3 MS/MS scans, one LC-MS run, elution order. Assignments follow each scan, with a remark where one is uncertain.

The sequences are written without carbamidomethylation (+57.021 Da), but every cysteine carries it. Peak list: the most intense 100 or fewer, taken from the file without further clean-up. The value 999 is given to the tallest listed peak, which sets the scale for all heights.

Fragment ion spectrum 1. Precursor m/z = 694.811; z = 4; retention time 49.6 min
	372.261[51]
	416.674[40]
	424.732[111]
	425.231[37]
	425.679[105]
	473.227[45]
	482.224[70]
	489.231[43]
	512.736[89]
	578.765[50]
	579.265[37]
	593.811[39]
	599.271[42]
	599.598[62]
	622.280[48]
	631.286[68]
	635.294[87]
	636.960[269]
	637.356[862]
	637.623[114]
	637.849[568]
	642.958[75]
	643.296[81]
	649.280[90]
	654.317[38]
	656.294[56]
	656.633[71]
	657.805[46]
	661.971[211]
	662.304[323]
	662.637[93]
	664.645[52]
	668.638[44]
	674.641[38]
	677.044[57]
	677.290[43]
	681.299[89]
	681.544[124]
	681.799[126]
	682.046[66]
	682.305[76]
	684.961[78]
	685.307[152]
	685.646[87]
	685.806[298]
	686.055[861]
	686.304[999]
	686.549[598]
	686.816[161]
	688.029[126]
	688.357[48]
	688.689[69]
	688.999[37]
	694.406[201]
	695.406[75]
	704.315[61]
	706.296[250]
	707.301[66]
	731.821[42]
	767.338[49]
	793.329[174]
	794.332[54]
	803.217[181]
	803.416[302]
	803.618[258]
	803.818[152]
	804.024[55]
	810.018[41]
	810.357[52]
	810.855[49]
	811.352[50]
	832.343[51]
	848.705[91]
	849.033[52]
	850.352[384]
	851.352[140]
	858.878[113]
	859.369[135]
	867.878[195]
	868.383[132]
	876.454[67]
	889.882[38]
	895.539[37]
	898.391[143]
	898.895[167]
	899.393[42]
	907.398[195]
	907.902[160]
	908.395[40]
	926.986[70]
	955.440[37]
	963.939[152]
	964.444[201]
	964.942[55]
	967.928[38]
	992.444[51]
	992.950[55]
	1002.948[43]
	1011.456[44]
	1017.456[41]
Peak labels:
- 649.280: y6
- 706.296: y7
- 793.329: y8
- 850.352: y9
- 425.679: y9^2
- 482.224: y10^2
- 681.299: y14^2
- 731.821: y15^2
- 767.338: y16^2
- 867.878: y18^2
- 967.928: y20^2
- 1011.456: y21^2
- 674.641: y21^3
- 578.765: b11^2
- 622.280: b12^2
- 657.805: b13^2
- 907.398: b18^2
- 963.939: b19^2
- 642.958: b19^3
- 992.444: b20^2
- 661.971: b20^3
- 810.018: b25^3
- 832.343: y9-H2O
- 416.674: y9-H2O^2
- 858.878: y18-H2O^2
- 859.369: y18-NH3^2
- 512.736: b10-H2O^2
- 898.391: b18-H2O^2
- 955.440: b19-NH3^2
- 579.265: b11^2 13C
- 643.296: b19^3 13C
- 662.304: b20^3 13C
- 662.637: b20^3 13C2
- 681.799: y14^2 13C
- 682.305: y14^2 13C2
- 707.301: y7 13C
- 794.332: y8 13C
- 810.357: b25^3 13C
- 851.352: y9 13C
- 868.383: y18^2 13C
- 898.895: b18-H2O^2 13C
- 899.393: b18-H2O^2 13C2
- 907.902: b18^2 13C
- 964.444: b19^2 13C
- 964.942: b19^2 13C2
- 992.950: b20^2 13C
Call: QHSSESVSSINSATSHSSIGSGNDADSK, 90%
Elemental formula: C108H174N36O50; Theoretical neutral mass: 2775.2180 Da; Backbone bonds with an ion: 13 of 27; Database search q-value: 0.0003; Stretches of unproven order: Q1-V7, S9-I10, S15-S18, N23-A25, D26-K28

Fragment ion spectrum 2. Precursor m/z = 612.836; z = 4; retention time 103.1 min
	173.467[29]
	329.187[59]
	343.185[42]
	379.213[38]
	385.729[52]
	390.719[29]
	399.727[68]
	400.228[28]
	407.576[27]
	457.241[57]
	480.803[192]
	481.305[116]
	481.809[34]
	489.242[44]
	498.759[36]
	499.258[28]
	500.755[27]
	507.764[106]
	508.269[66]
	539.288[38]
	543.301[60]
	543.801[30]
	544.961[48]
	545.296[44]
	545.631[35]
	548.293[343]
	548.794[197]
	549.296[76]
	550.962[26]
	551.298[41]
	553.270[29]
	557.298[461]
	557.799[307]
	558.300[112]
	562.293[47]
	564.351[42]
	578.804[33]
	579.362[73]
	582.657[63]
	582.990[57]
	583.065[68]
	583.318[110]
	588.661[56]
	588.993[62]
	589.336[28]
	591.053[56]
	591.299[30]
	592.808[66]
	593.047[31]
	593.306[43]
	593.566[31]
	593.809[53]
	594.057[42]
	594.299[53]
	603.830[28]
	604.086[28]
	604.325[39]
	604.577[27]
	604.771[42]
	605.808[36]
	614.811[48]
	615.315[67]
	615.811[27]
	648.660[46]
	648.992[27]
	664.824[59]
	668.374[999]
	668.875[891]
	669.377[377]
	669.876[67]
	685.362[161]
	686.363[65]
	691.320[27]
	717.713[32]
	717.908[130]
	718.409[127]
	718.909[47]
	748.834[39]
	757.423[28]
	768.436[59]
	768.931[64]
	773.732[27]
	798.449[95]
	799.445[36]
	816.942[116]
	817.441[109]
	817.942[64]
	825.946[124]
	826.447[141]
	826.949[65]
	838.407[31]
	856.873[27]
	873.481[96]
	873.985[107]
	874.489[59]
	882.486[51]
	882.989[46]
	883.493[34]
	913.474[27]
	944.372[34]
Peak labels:
- 579.362: y5
- 480.803: y9^2
- 407.576: y11^3
- 668.374: y12^2
- 717.908: y13^2
- 768.436: y14^2
- 825.946: y15^2
- 550.962: y15^3
- 882.486: y16^2
- 588.661: y16^3
- 685.362: b6
- 343.185: b6^2
- 798.449: b7
- 399.727: b7^2
- 913.474: b8
- 457.241: b8^2
- 507.764: b9^2
- 557.298: b10^2
- 614.811: b11^2
- 816.942: y15-H2O^2
- 873.481: y16-H2O^2
- 390.719: b7-H2O^2
- 498.759: b9-H2O^2
- 548.293: b10-H2O^2
- 605.808: b11-H2O^2
- 400.228: b7^2 13C
- 481.305: y9^2 13C
- 481.809: y9^2 13C2
- 499.258: b9-H2O^2 13C
- 508.269: b9^2 13C
- 548.794: b10-H2O^2 13C
- 549.296: b10-H2O^2 13C2
- 551.298: y15^3 13C
- 557.799: b10^2 13C
- 558.300: b10^2 13C2
- 588.993: y16^3 13C
- 615.315: b11^2 13C
- 668.875: y12^2 13C
- 669.377: y12^2 13C2
- 669.876: y12^2 13C3
- 686.363: b6 13C
- 718.409: y13^2 13C
- 718.909: y13^2 13C2
- 768.931: y14^2 13C
- 799.445: b7 13C
- 817.441: y15-H2O^2 13C
- 817.942: y15-H2O^2 13C2
- 826.447: y15^2 13C
- 826.949: y15^2 13C2
- 873.985: y16-H2O^2 13C
- 874.489: y16-H2O^2 13C2
- 882.989: y16^2 13C
- 883.493: y16^2 13C2
Call: GERQTIIDTVDPYPVGKPPLPR, 90%
Elemental formula: C110H178N30O33; Theoretical neutral mass: 2447.3173 Da; Backbone bonds with an ion: 8 of 21; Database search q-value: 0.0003; Stretches of unproven order: G1-I6, P12-Y13, P14-K17, P18-R22

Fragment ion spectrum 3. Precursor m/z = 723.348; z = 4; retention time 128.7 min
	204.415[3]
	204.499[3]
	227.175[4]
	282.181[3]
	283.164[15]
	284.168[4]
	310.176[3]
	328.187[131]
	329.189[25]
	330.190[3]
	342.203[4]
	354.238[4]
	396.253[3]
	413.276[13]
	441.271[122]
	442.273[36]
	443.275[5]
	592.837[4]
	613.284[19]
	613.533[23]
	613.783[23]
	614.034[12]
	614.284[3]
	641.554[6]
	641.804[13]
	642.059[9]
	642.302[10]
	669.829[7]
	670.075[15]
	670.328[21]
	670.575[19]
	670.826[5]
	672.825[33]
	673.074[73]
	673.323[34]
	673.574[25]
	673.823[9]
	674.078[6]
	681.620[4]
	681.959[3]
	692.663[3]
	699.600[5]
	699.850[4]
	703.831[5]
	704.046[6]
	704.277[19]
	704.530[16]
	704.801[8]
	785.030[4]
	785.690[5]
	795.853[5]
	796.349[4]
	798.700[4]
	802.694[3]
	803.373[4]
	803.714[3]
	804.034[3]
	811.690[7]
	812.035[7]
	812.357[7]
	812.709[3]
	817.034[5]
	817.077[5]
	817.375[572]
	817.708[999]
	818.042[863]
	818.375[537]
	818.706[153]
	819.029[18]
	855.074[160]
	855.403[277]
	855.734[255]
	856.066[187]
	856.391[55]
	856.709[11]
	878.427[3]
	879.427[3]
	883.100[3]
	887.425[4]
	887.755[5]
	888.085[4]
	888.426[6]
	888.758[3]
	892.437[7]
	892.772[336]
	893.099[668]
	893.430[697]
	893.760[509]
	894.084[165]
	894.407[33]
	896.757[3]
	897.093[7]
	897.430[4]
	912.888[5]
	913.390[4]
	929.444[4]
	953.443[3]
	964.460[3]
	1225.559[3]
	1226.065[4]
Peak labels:
- 795.853: y13^2
- 673.323: y17^3
- 785.030: y20^3
- 1225.559: y21^2
- 817.375: y21^3
- 855.074: y22^3
- 641.554: y22^4
- 892.772: y23^3
- 669.829: y23^4
- 328.187: b3
- 441.271: b4
- 310.176: b3-H2O
- 413.276: a4
- 329.189: b3 13C
- 330.190: b3 13C2
- 442.273: b4 13C
- 443.275: b4 13C2
- 641.804: y22^4 13C
- 642.059: y22^4 13C2
- 670.075: y23^4 13C
- 670.328: y23^4 13C2
- 670.575: y23^4 13C3
- 796.349: y13^2 13C
- 817.708: y21^3 13C
- 818.042: y21^3 13C2
- 818.375: y21^3 13C3
- 855.403: y22^3 13C
- 855.734: y22^3 13C2
- 856.066: y22^3 13C3
- 893.099: y23^3 13C
- 893.430: y23^3 13C2
- 893.760: y23^3 13C3
- 1226.065: y21^2 13C
Call: DVLLPDYGLSNLTACNWCHGSSVRR, 60%

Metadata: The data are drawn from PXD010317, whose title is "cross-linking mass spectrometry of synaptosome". Source species: Mus musculus. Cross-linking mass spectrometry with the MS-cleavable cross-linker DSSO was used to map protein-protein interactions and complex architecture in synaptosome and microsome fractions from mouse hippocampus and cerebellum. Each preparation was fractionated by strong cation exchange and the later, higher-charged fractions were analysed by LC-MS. Recorded for this sample: run type: fraction series; strain: C57BL/6; material: hippocampus; extract: synaptosome fraction; treatment: DSSO cross-linking; fraction: SCX fraction 17. Digestion protease: trypsin. The instrument was LTQ Orbitrap Elite, and the fragmentation method was CID.